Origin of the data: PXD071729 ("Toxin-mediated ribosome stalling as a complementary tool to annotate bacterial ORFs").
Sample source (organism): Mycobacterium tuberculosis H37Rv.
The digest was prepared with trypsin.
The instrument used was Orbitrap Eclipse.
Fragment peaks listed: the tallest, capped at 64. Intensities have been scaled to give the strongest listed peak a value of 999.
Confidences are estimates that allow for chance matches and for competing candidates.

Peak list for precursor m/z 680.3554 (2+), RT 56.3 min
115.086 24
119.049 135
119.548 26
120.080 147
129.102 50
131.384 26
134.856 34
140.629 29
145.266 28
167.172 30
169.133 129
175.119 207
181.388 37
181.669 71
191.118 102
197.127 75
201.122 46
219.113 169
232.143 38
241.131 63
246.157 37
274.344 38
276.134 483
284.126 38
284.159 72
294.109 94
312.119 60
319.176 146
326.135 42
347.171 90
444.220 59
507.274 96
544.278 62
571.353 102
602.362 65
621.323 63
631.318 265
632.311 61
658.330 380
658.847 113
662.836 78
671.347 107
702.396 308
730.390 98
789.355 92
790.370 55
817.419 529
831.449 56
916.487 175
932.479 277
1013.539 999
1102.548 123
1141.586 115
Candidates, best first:
  FAGAPVSVSSPQGR (prob. 99%)
Modifications: none
Calculated monoisotopic mass: 1358.6943 Da
Share of listed intensity explained: 61%
Bond coverage: 10 of 13
Species: Mycobacterium tuberculosis
Precursor neutral mass: 1358.696 Da
Assigned peaks:
115.086 24 none
119.049 135 none
119.548 26 none
120.080 147 imm. F
129.102 50 none
131.384 26 none
134.856 34 none
140.629 29 none
145.266 28 none
167.172 30 none
169.133 129 internal PV-CO
175.119 207 y1
181.388 37 none
181.669 71 none
191.118 102 a2
197.127 75 internal PV
201.122 46 none
219.113 169 b2
232.143 38 y2
241.131 63 none
246.157 37 none
274.344 38 none
276.134 483 b3
284.126 38 none
284.159 72 internal PVS
294.109 94 none
312.119 60 none
319.176 146 a4
326.135 42 none
347.171 90 b4
444.220 59 b5
507.274 96 y10++
544.278 62 y5
571.353 102 none
602.362 65 none
621.323 63 none
631.318 265 y6
632.311 61 none
658.330 380 none
658.847 113 none
662.836 78 none
671.347 107 parent-H2O++
702.396 308 none
730.390 98 y7
789.355 92 none
790.370 55 none
817.419 529 y8
831.449 56 none
916.487 175 y9
932.479 277 none
1013.539 999 y10
1102.548 123 none
1141.586 115 y12